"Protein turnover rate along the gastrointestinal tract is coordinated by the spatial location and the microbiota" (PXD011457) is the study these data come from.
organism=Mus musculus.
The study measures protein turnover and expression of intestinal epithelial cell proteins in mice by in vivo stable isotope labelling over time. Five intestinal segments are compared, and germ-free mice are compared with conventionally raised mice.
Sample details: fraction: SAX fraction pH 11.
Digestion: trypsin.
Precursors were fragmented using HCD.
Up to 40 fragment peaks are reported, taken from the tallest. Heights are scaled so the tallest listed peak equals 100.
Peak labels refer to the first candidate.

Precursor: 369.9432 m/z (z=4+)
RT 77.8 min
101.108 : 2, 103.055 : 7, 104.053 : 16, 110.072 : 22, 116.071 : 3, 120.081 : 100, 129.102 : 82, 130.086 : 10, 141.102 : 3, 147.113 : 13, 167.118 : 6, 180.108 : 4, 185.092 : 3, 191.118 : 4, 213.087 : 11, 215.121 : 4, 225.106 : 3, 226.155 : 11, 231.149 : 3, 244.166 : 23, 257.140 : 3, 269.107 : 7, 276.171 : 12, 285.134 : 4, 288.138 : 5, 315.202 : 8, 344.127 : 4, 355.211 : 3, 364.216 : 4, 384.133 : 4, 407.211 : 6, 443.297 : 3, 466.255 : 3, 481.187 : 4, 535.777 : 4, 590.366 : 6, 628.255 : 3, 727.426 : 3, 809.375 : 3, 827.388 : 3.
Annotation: 147.113 -> y1, 244.166 -> y2, 315.202 -> y3, 443.297 -> y4, 590.366 -> y5, 727.426 -> y6, 364.216 -> y6++, 535.777 -> y9++, 276.171 -> b2, 407.211 -> b3, 129.102 -> y1-H2O, 130.086 -> y1-NH3, 226.155 -> y2-H2O, 185.092 -> internal PD-CO, 213.087 -> internal PD, 257.140 -> internal HF-CO, 269.107 -> internal MH, 285.134 -> internal HF, 344.127 -> internal MPD, 384.133 -> internal DMH, 481.187 -> internal PDMH, 628.255 -> internal PDMHF, 101.108 -> immonium K, 104.053 -> immonium M, 110.072 -> immonium H, 120.081 -> immonium F
Call: FKMPDMHFKAPK
ID confidence: 99%
Modifications: none; Explained intensity: 87%; Backbone bonds with an ion: 8 of 11; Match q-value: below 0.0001; Protein: AHNAK nucleoprotein (Ahnak, E9Q616); Protein's organism: Mus musculus; Neutral mass: 1475.744 Da; Residues the ladder does not order: F1-K2, P4-M6